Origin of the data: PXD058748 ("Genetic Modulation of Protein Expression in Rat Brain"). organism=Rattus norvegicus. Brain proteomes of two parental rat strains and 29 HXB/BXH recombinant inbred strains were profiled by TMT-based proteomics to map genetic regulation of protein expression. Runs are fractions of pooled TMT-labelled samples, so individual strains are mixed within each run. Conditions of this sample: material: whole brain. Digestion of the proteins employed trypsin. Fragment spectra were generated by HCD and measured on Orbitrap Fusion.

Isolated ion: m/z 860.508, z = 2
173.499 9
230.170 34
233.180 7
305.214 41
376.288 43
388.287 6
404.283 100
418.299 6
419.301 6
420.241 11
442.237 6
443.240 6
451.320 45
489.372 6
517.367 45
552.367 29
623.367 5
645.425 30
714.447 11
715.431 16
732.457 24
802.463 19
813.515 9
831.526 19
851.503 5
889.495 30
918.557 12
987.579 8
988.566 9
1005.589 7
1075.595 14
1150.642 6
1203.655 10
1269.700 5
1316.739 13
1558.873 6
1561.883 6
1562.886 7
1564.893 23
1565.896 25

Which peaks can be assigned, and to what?
451.32 is y1 +K(+304.21), 552.37 is y2 +T, 715.43 is y3 +Y, 802.46 is y4 +S, 889.50 is y5 +S, 988.57 is y6 +V, 1075.60 is y7 +S, 1203.66 is y8 +Q, 1316.74 is y9 +I, 404.28 is b1 +(+304.21)-V, 517.37 is b2 +I, 645.43 is b3 +Q, 732.46 is b4 +S, 831.53 is b5 +V, 918.56 is b6 +S, 1005.59 is b7 +S, 1269.70 is b9 +YT, 714.45 is b4-H2O, 813.52 is b5-H2O, 987.58 is b7-H2O, 1150.64 is b8-H2O, 376.29 is a1, 489.37 is a2, 851.50 is prec-H2O++, 305.21 is whole tag

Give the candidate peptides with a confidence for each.
(+304.21)-VIQSVSSYTK(+304.21)
How sure: very strong, 99%

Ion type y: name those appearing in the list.
y1, y2, y3, y4, y5, y6, y7, y8 and y9.

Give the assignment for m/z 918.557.
m/z 918.557 represents b6, namely the first 6 residues (VIQSVS), charge 1+.

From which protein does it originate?
Auxilin (Dnajc6, A0A8I6AMT9), residues 107 to 116.

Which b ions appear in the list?
b1, b2, b3, b4, b5, b6, b7 and b9.